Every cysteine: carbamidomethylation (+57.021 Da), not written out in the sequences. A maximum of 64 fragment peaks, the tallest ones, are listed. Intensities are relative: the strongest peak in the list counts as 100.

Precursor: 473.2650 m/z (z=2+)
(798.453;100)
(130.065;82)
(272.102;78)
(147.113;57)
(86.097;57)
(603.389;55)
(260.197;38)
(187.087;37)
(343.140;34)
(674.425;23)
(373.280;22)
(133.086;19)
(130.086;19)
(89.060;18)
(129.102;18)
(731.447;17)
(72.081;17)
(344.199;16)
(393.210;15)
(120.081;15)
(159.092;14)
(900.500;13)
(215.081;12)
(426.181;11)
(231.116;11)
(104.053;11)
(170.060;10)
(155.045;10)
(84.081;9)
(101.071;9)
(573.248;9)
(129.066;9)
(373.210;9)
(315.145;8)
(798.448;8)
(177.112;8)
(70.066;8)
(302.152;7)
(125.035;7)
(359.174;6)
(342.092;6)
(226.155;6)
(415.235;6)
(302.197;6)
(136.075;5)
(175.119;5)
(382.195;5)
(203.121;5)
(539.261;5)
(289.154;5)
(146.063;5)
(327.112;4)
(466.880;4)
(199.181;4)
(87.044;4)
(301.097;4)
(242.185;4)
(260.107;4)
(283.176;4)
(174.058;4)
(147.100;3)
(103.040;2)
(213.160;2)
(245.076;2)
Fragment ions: y1 at 147.113 | y2 at 260.197 | y3 at 373.280 | y5 at 603.389 | y5^2 at 302.197 | y6 at 674.425 | y7 at 731.447 | b1 at 215.081 | b2 at 272.102 | b3 at 343.140 | b5 at 573.248 | y1-H2O at 129.102 | y1-NH3 at 130.086 | y2-H2O at 242.185 | a1 at 187.087 | a3 at 315.145 | GA-CO internal at 101.071 | GA internal at 129.066 | MV-CO internal at 203.121 | VI internal at 213.160 | MV internal at 231.116 | GAM internal at 260.107 | AMV internal at 302.152 | MVI internal at 344.199 | GAMV internal at 359.174 | AMVI internal at 415.235 | immonium V at 72.081 | immonium K-NH3 at 84.081 | immonium L/I at 86.097 | immonium M at 104.053 | immonium W at 159.092
First choice: [+27.9949]-WGAMVIIK
Certainty: 90%
Could also be: none close
Calculated mass: 944.5154 Da; Bond coverage: 6 of 7; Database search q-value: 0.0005; Measured neutral mass: 944.515 Da

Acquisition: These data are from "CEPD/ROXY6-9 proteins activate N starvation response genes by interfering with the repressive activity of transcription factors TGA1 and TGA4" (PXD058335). The material is from Arabidopsis thaliana. Recorded for this sample: strain: Col-0; material: root; treatment: biotin 150 µM, 1 h; extract: streptavidin pull-down of biotinylated proteins. Protease used: trypsin. The instrument in this experiment was Q Exactive HF. Fragment m/z values are singly charged equivalents where a charge could be assigned, and as recorded otherwise.